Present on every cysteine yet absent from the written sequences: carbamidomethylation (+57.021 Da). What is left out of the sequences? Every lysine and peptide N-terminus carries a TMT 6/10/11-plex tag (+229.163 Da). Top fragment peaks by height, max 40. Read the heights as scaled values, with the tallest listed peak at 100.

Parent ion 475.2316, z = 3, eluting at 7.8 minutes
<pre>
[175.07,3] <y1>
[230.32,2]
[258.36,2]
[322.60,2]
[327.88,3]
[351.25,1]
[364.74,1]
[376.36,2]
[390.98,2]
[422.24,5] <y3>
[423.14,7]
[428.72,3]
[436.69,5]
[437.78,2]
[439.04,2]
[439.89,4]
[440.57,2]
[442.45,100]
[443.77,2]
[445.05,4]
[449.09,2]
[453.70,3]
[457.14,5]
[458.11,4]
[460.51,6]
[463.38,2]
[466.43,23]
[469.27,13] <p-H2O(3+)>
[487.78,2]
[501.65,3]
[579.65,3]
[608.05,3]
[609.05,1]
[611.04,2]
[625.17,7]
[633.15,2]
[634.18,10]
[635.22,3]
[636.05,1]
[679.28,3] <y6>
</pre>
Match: ERETAGESCR
Assignment confidence: good, 90%
Runners-up: none found
Error: +0.4 ppm
Intensity explained: 9%
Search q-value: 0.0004
Species: Mus musculus
Order taken from the database: E1-T4, A5-E7, S8-C9

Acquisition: In terms of species, the sample is from Mus musculus. Protease used: trypsin. Acquired with CID fragmentation. Fragment tolerance: 0.5 m/z.